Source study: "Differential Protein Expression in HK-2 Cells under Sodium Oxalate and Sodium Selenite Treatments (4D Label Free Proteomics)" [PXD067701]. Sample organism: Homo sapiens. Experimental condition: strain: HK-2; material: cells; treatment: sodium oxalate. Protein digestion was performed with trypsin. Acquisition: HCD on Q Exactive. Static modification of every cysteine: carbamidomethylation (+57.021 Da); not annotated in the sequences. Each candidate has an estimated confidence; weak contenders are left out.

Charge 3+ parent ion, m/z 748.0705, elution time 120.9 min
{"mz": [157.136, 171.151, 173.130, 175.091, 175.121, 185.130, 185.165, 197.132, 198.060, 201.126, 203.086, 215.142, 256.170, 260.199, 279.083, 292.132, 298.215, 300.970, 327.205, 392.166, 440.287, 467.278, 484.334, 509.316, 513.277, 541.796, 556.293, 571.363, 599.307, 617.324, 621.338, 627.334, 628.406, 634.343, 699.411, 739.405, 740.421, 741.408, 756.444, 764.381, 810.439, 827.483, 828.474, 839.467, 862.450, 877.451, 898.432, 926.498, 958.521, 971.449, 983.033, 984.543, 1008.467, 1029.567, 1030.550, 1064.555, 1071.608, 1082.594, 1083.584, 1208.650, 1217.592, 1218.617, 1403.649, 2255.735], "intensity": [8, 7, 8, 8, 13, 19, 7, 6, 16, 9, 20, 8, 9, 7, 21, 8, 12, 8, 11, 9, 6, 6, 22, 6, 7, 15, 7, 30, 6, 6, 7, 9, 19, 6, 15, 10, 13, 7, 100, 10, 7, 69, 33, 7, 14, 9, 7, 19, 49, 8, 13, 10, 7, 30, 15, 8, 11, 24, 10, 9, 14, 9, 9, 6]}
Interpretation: LALAASAAAVDAGMAMAGQSPVLR, very high, 99%
Modified residues: none
Chemical formula: C95H164N28O30S2
Calculated monoisotopic mass: 2241.1610 Da
Precursor error: +12.8 ppm
Share of listed intensity explained: 53%
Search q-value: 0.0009
Protein match: Polypyrimidine tract-binding protein 1 (PTBP1, P26599)
Position in protein: 162-185
Observed mass: 2241.190 Da
Specificity: one end was not made by the enzyme
Stretches of unproven order: L1-A2, S6-A9, V10-G13, P21-L23
Annotation:
ion	m/z
a2	157.136
internal-MA-CO	175.091
y1	175.121
b2	185.130
internal-PV	197.132
internal-MA	203.086
internal-ALA	256.170
b3	298.215
internal-ALAA	327.205
b5	440.287
y4	484.334
b6-H2O	509.316
y5	571.363
y6	699.411
y7-NH3	739.405
b9	740.421
y7	756.444
y8-NH3	810.439
y8	827.483
y9	958.521
y10	1029.567
b13	1082.594